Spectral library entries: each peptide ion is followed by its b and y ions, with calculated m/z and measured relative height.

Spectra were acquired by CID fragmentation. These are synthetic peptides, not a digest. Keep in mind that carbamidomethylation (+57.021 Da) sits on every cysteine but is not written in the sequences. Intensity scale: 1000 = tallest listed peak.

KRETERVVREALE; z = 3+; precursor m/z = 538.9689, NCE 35
207.627: 9 = b(3)^2
258.150: 55 = b(4)^2
261.145: 194 = y(2)
285.203: 196 = b(2)
309.166: 24 = y(5)^2
332.182: 19 = y(3)
408.235: 162 = y(7)^2
414.246: 752 = b(3)
450.257: 81 = b(7)^2
461.224: 107 = y(4)
499.791: 152 = b(8)^2
515.294: 173 = b(4)
550.807: 144 = y(9)^2
601.330: 1000 = y(10)^2
617.325: 301 = y(5)
642.363: 101 = b(10)^2
644.336: 892 = b(5)
665.852: 881 = y(11)^2
677.881: 92 = b(11)^2
716.394: 466 = y(6)
734.423: 409 = b(12)^2
743.902: 145 = y(12)^2
800.437: 65 = b(6)
815.462: 905 = y(7)
899.506: 11 = b(7)
971.563: 9 = y(8)
998.574: 8 = b(8)
1201.654: 5 = y(10)
1330.696: 1 = y(11)

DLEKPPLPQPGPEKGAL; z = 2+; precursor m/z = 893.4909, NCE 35
260.160: 1 = y(3)
358.161: 57 = b(3)
388.255: 42 = y(4)
448.745: 3 = y(9)^2
486.256: 23 = b(4)
497.272: 3 = y(10)^2
517.298: 5 = y(5)
558.308: 2 = b(10)^2
583.309: 26 = b(5)
586.819: 2 = b(11)^2
602.340: 6 = y(12)^2
614.351: 45 = y(6)
650.867: 226 = y(13)^2
671.372: 17 = y(7)
680.361: 6 = b(6)
714.914: 329 = y(14)^2
763.914: 15 = b(14)^2
768.425: 404 = y(8)
779.435: 76 = y(15)^2
792.425: 42 = b(15)^2
793.445: 166 = b(7)
827.944: 204 = b(16)^2
835.977: 429 = y(16)^2
896.484: 1 = y(9)
993.536: 308 = y(10)
1018.557: 220 = b(9)
1106.620: 20 = y(11)
1115.609: 9 = b(10)
1172.631: 31 = b(11)
1203.673: 84 = y(12)
1269.684: 4 = b(12)
1300.726: 1000 = y(13)
1398.726: 36 = b(13)
1428.821: 21 = y(14)
1526.821: 4 = b(14)
1557.864: 4 = y(15)
1583.843: 1 = b(15)

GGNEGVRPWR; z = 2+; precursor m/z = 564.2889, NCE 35
175.119: 101 = y(1)
229.093: 39 = b(3)
357.214: 24 = y(5)^2
358.136: 35 = b(4)
361.198: 18 = y(2)
384.193: 6 = b(8)^2
385.725: 1000 = y(6)^2
415.157: 13 = b(5)
450.246: 61 = y(7)^2
458.251: 734 = y(3)
507.267: 65 = y(8)^2
514.226: 33 = b(6)
535.778: 36 = y(9)^2
614.352: 49 = y(4)
670.327: 453 = b(7)
713.421: 9 = y(5)
767.379: 17 = b(8)
770.442: 29 = y(6)
899.485: 4 = y(7)
953.459: 322 = b(9)
1013.528: 1 = y(8)

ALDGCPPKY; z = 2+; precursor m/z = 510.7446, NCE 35
182.081: 87 = y(1)
185.128: 218 = b(2)
300.155: 109 = b(3)
310.176: 74 = y(2)
357.177: 27 = b(4)
361.171: 3 = y(6)^2
407.229: 81 = y(3)
418.684: 52 = y(7)^2
420.208: 52 = b(8)^2
475.226: 67 = y(8)^2
504.282: 466 = y(4)
517.208: 173 = b(5)
614.260: 40 = b(6)
664.312: 64 = y(5)
711.313: 44 = b(7)
721.334: 224 = y(6)
836.361: 1000 = y(7)
839.408: 149 = b(8)
949.445: 5 = y(8)

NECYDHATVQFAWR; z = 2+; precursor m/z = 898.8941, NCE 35
361.198: 95 = y(2)
404.123: 65 = b(3)
432.235: 77 = y(3)
496.182: 17 = b(8)^2
558.291: 47 = y(9)^2
567.187: 19 = b(4)
579.304: 124 = y(4)
615.804: 13 = y(10)^2
682.214: 74 = b(5)
683.280: 49 = b(11)^2
697.336: 50 = y(11)^2
707.362: 306 = y(5)
718.799: 27 = b(12)^2
777.351: 524 = y(12)^2
806.431: 252 = y(6)
811.838: 17 = b(13)^2
819.273: 226 = b(6)
841.873: 77 = y(13)^2
890.310: 1000 = b(7)
907.478: 355 = y(7)
978.516: 386 = y(8)
991.357: 104 = b(8)
1090.426: 94 = b(9)
1115.574: 398 = y(9)
1218.484: 91 = b(10)
1230.601: 191 = y(10)
1365.553: 84 = b(11)
1393.665: 103 = y(11)
1436.590: 63 = b(12)
1553.695: 16 = y(12)
1622.669: 60 = b(13)

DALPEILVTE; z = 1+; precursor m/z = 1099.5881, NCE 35
348.177: 1 = y(3)
397.208: 3 = b(4)
461.261: 5 = y(4)
526.251: 34 = b(5)
574.345: 14 = y(5)
639.335: 155 = b(6)
703.387: 5 = y(6)
752.419: 355 = b(7)
800.440: 259 = y(7)
851.487: 1000 = b(8)
913.524: 79 = y(8)
952.535: 473 = b(9)
984.561: 9 = y(9)

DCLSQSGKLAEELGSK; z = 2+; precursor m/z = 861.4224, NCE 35
276.065: 77 = b(2)
291.166: 113 = y(3)
389.149: 74 = b(3)
404.250: 118 = y(4)
423.732: 38 = y(8)^2
438.698: 66 = b(8)^2
476.181: 113 = b(4)
495.240: 66 = b(9)^2
516.290: 106 = y(10)^2
533.293: 221 = y(5)
559.806: 72 = y(11)^2
595.280: 103 = b(11)^2
604.240: 142 = b(5)
623.836: 119 = y(12)^2
662.336: 196 = y(6)
667.352: 240 = y(13)^2
691.272: 161 = b(6)
716.343: 175 = b(13)^2
723.894: 405 = y(14)^2
733.373: 497 = y(7)
744.854: 272 = b(14)^2
748.293: 272 = b(7)
788.370: 457 = b(15)^2
803.909: 1000 = y(15)^2
846.457: 627 = y(8)
974.552: 228 = y(9)
989.472: 288 = b(9)
1031.573: 411 = y(10)
1060.509: 250 = b(10)
1118.605: 384 = y(11)
1189.552: 168 = b(11)
1246.664: 163 = y(12)
1318.594: 191 = b(12)
1333.696: 248 = y(13)
1431.678: 109 = b(13)
1446.780: 99 = y(14)
1488.700: 46 = b(14)
1575.732: 150 = b(15)

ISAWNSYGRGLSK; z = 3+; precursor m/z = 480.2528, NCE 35
147.113: 3 = y(1)
174.118: 8 = y(3)^2
201.123: 129 = b(2)
234.145: 6 = y(2)
272.160: 7 = b(3)
280.679: 1 = y(5)^2
309.190: 8 = y(6)^2
347.229: 2 = y(3)
390.722: 14 = y(7)^2
404.250: 5 = y(4)
434.238: 23 = y(8)^2
458.240: 22 = b(4)
491.259: 68 = y(9)^2
518.254: 2 = b(9)^2
546.765: 3 = b(10)^2
560.352: 2 = y(5)
572.283: 7 = b(5)
584.299: 201 = y(10)^2
603.307: 8 = b(11)^2
617.373: 6 = y(6)
619.817: 1000 = y(11)^2
646.823: 7 = b(12)^2
659.315: 14 = b(6)
663.333: 840 = y(12)^2
780.436: 3 = y(7)
822.378: 1 = b(7)
867.468: 1 = y(8)
879.400: 1 = b(8)
981.511: 1 = y(9)
1035.501: 1 = b(9)
1092.522: 3 = b(10)

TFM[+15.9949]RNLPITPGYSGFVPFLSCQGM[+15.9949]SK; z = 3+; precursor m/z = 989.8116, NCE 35
381.180: 9 = y(3)
390.197: 1 = b(6)^2
396.159: 1 = b(3)
407.165: 2 = y(7)^2
438.202: 12 = y(4)
495.266: 4 = b(8)^2
537.241: 8 = y(9)^2
545.789: 16 = b(9)^2
552.260: 2 = b(4)
566.260: 11 = y(5)
585.768: 199 = y(10)^2
594.316: 14 = b(10)^2
635.302: 43 = y(11)^2
666.303: 7 = b(5)
704.358: 42 = b(12)^2
726.291: 53 = y(6)
737.347: 26 = y(13)^2
747.874: 36 = b(13)^2
776.385: 30 = b(14)^2
779.387: 125 = b(6)
813.323: 109 = y(7)
849.919: 202 = b(15)^2
862.395: 51 = y(15)^2
876.440: 39 = b(7)
890.905: 188 = y(16)^2
899.453: 1000 = b(16)^2
926.407: 123 = y(8)
939.432: 427 = y(17)^2
947.980: 42 = b(17)^2
1021.514: 28 = b(18)^2
1046.498: 17 = y(19)^2
1073.475: 28 = y(9)
1078.056: 120 = b(19)^2
1090.571: 233 = b(9)
1095.024: 141 = y(20)^2
1121.572: 56 = b(20)^2
1151.566: 12 = y(21)^2
1170.528: 712 = y(10)
1187.624: 14 = b(10)
1201.587: 28 = b(21)^2
1208.587: 25 = y(22)^2
1244.646: 11 = b(11)
1265.616: 31 = b(22)^2
1269.597: 59 = y(11)
1286.638: 6 = y(23)^2
1367.645: 29 = b(24)^2
1407.709: 25 = b(12)
1416.665: 20 = y(12)
1433.690: 3 = y(25)^2
1473.687: 23 = y(13)
1494.741: 12 = b(13)
1551.762: 5 = b(14)
1560.719: 17 = y(14)
1698.831: 17 = b(15)
1723.782: 2 = y(15)
1780.803: 2 = y(16)
1797.899: 54 = b(16)
1877.856: 9 = y(17)
1978.904: 1 = y(18)

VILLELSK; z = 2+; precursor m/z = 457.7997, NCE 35
147.113: 2 = y(1)
213.160: 259 = b(2)
234.145: 10 = y(2)
295.181: 1 = y(5)^2
326.244: 55 = b(3)
347.229: 11 = y(3)
351.723: 20 = y(6)^2
408.265: 7 = y(7)^2
439.328: 24 = b(4)
476.271: 37 = y(4)
568.370: 9 = b(5)
589.356: 129 = y(5)
681.455: 13 = b(6)
702.440: 1000 = y(6)
768.487: 8 = b(7)
815.524: 22 = y(7)

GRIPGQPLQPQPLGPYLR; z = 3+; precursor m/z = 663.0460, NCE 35
214.130: 12 = b(2)
226.137: 53 = y(3)^2
241.148: 2 = b(5)^2
274.663: 6 = y(4)^2
288.203: 9 = y(2)
303.174: 6 = y(5)^2
305.177: 8 = b(6)^2
327.214: 33 = b(3)
353.703: 30 = b(7)^2
408.242: 90 = y(7)^2
410.245: 92 = b(8)^2
451.266: 15 = y(3)
472.272: 13 = y(8)^2
474.275: 472 = b(9)^2
481.288: 13 = b(5)
520.798: 1000 = y(9)^2
522.801: 36 = b(10)^2
548.319: 55 = y(4)
584.827: 110 = y(10)^2
586.830: 504 = b(11)^2
605.341: 118 = y(5)
609.347: 195 = b(6)
635.357: 143 = b(12)^2
641.369: 143 = y(11)^2
689.896: 161 = y(12)^2
706.399: 13 = b(7)
718.425: 23 = y(6)
720.410: 72 = b(14)^2
753.925: 13 = y(13)^2
768.936: 13 = b(15)^2
782.436: 47 = y(14)^2
815.477: 483 = y(7)
819.484: 88 = b(8)
830.962: 60 = y(15)^2
850.468: 26 = b(16)^2
887.504: 56 = y(16)^2
907.010: 25 = b(17)^2
943.536: 29 = y(8)
947.542: 564 = b(9)
1040.589: 386 = y(9)
1044.595: 8 = b(10)
1168.647: 25 = y(10)
1172.653: 34 = b(11)
1269.706: 1 = b(12)
1281.731: 2 = y(11)
1382.790: 1 = b(13)

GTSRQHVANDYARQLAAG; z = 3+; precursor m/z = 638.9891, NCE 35
218.114: 12 = y(3)
246.108: 3 = b(3)
308.182: 4 = y(6)^2
331.198: 8 = y(4)
334.167: 70 = b(6)^2
383.701: 275 = b(7)^2
402.210: 12 = b(4)
419.220: 231 = b(8)^2
425.233: 15 = y(8)^2
459.256: 13 = y(5)
476.241: 93 = b(9)^2
530.268: 30 = b(5)
533.755: 198 = b(10)^2
575.286: 180 = y(11)^2
615.286: 247 = b(11)^2
615.357: 247 = y(6)
650.805: 47 = b(12)^2
667.327: 111 = b(6)
686.394: 87 = y(7)
693.350: 18 = y(13)^2
728.856: 35 = b(13)^2
757.379: 19 = y(14)^2
766.395: 38 = b(7)
792.885: 175 = b(14)^2
835.430: 43 = y(15)^2
837.433: 38 = b(8)
849.427: 505 = b(15)^2
849.458: 505 = y(8)
878.945: 26 = y(16)^2
884.945: 1000 = b(16)^2
920.464: 16 = b(17)^2
929.469: 6 = y(17)^2
951.476: 12 = b(9)
964.485: 45 = y(9)
1066.502: 18 = b(10)
1078.528: 93 = y(10)
1149.565: 115 = y(11)
1248.633: 8 = y(12)

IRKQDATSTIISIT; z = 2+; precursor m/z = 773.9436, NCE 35
233.150: 11 = y(2)
270.192: 64 = b(2)
320.182: 15 = y(3)
398.287: 27 = b(3)
407.233: 19 = b(7)^2
433.266: 70 = y(4)
450.749: 31 = b(8)^2
501.272: 51 = b(9)^2
526.346: 121 = b(4)
546.350: 53 = y(5)
557.814: 481 = b(10)^2
614.356: 575 = b(11)^2
639.351: 3 = y(12)^2
641.373: 294 = b(5)
647.397: 14 = y(6)
657.872: 715 = b(12)^2
712.410: 101 = b(6)
714.414: 1000 = b(13)^2
717.402: 17 = y(13)^2
734.429: 47 = y(7)
813.458: 155 = b(7)
835.477: 6 = y(8)
900.490: 95 = b(8)
906.514: 30 = y(9)
1001.537: 87 = b(9)
1021.541: 6 = y(10)
1114.621: 369 = b(10)
1149.600: 14 = y(11)
1227.706: 234 = b(11)
1277.695: 33 = y(12)
1314.738: 53 = b(12)
1427.822: 3 = b(13)
1433.796: 1 = y(13)

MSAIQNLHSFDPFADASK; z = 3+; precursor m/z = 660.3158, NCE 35
219.080: 140 = b(2)
234.145: 29 = y(2)
246.127: 18 = y(5)^2
290.117: 143 = b(3)
305.182: 48 = y(3)
368.187: 213 = y(7)^2
403.201: 127 = b(4)
420.209: 35 = y(4)
425.701: 29 = y(8)^2
448.226: 33 = b(8)^2
491.246: 123 = y(5)
499.235: 59 = y(9)^2
531.260: 86 = b(5)
565.277: 160 = b(10)^2
611.280: 286 = y(11)^2
622.790: 233 = b(11)^2
638.314: 188 = y(6)
645.302: 323 = b(6)
667.822: 41 = y(12)^2
671.316: 42 = b(12)^2
724.844: 368 = y(13)^2
735.367: 1000 = y(7)
758.387: 109 = b(7)
780.369: 506 = b(14)^2
837.883: 117 = b(15)^2
850.394: 266 = y(8)
873.401: 186 = b(16)^2
895.445: 58 = b(8)
916.917: 187 = b(17)^2
982.477: 14 = b(9)
997.463: 89 = y(9)
1084.495: 103 = y(10)
1129.546: 7 = b(10)
1221.553: 24 = y(11)
1244.573: 26 = b(11)
1334.638: 2 = y(12)